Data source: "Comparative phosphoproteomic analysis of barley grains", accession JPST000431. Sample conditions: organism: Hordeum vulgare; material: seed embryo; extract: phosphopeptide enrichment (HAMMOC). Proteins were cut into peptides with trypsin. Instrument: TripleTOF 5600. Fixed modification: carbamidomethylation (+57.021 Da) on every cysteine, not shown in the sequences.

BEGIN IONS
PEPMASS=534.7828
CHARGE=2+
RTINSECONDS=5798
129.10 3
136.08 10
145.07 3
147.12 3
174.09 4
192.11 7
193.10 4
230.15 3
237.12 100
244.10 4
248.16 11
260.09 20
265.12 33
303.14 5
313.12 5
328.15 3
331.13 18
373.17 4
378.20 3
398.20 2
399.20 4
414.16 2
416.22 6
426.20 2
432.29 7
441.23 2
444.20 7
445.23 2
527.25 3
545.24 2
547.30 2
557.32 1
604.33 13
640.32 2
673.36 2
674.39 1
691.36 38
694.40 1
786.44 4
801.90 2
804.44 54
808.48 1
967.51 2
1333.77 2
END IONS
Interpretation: TYISGDAITK
Confidence: confident, 99%
Alternative assignments: n/a
PTMs: none | Elemental formula: C47H77N11O17 | Monoisotopic mass: 1067.5499 Da | Precursor mass error: +1.1 ppm | Backbone bonds with an ion: 7 of 9 | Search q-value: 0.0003 | Observed mass: 1067.551 Da | Order taken from the database: A7-I8, T9-K10
Assignments: {"237.12": "a2", "804.44": "y8", "691.36": "y7", "265.12": "b2", "260.09": "int(SGD)", "604.33": "y6", "248.16": "y2", "136.08": "imm(Y)", "432.29": "y4", "786.44": "y8-H2O", "373.17": "int(ISGD)", "378.20": "b3", "230.15": "y2-H2O", "129.10": "y1-H2O", "967.51": "y9", "673.36": "y7-H2O", "547.30": "y5"}